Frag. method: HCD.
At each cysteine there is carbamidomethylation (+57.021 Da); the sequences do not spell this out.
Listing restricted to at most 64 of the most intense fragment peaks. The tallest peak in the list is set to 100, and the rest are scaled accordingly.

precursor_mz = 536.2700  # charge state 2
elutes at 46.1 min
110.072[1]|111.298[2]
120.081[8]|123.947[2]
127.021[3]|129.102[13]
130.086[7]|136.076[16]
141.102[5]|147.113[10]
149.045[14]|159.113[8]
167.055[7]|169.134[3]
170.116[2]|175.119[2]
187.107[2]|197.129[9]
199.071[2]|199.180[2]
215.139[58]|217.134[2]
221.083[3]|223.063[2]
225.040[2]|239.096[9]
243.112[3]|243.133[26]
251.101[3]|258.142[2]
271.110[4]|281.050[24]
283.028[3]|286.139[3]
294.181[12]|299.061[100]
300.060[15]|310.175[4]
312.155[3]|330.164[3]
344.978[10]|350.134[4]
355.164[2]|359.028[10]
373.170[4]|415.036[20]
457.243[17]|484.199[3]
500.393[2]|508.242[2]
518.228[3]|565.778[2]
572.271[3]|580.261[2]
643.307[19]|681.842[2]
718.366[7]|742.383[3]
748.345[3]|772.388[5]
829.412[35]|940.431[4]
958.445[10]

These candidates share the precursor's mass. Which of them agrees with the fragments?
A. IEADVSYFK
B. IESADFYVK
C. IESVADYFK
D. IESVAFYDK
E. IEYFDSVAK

Candidate C, IESVADYFK.

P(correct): 99%
Peak labels: 147.11 (y1), 294.18 (y2), 457.24 (y3), 572.27 (y4), 643.31 (y5), 742.38 (y6), 829.41 (y7), 958.45 (y8), 243.13 (b2), 330.16 (b3), 129.10 (y1-H2O), 130.09 (y1-NH3), 940.43 (y8-H2O), 312.16 (b3-H2O), 215.14 (a2), 159.11 (int. SV-CO), 187.11 (int. SV), 258.14 (int. SVA), 286.14 (int. VAD), 350.13 (int. ADY), 373.17 (int. SVAD), 120.08 (immonium F), 136.08 (immonium Y)